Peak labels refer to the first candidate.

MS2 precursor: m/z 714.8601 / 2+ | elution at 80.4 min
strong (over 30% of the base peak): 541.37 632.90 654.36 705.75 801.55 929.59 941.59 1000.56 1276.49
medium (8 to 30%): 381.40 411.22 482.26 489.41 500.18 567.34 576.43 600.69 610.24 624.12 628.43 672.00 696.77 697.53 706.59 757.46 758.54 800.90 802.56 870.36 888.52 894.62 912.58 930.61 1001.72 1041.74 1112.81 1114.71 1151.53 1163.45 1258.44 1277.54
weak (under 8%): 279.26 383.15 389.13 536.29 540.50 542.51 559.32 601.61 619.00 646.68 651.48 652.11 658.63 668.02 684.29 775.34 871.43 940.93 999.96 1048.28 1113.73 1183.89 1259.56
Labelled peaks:
y3	381.40
b4-H2O	411.22
b5-H2O	482.26
b5	500.18
y4	541.37
y4+i	542.51
b6	628.43
y5	654.36
parent-H2O^2	705.75
b7-H2O	757.46
b7-H2O+i	758.54
b7	775.34
y6	801.55
y6+i	802.56
b8	888.52
y7-NH3	912.58
y7	929.59
y7+i	930.61
y8	1000.56
y8+i	1001.72
b10	1163.45
Proposed peptide: EGEIAQFLC[Carbamidomethyl]DIK[Label:13C(6)]
Probability: 99%
Mods: carbamidomethylation on C9 and a heavy SILAC label on K12; Formula: C56[13C]6H99N15O21S; Theoretical neutral mass: 1427.7062 Da; Matched intensity: 44%; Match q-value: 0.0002; Protein match: AH receptor-interacting protein (Aip, O08915); Residues: 82-93; Taxon: Mus musculus; Observed mass: 1427.706 Da; Order not shown by the fragments: E1-I4, I11-K12

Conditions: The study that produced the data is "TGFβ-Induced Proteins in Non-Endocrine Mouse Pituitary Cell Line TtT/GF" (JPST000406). Derived from Mus musculus. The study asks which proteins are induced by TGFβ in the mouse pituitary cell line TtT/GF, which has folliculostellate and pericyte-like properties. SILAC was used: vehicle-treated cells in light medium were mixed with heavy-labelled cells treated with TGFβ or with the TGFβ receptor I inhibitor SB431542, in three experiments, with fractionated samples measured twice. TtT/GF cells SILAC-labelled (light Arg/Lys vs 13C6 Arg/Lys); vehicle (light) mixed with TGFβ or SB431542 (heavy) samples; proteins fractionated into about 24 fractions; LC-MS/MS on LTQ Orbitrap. Sample details: strain: TtT/GF; material: cultured cells; silac mix: vehicle (light) and SB431542 TGFβ receptor I inhibitor (heavy); fraction: fraction 3. Protease: trypsin. Instrument: LTQ Orbitrap. Fragment m/z values are accurate only to about 0.5.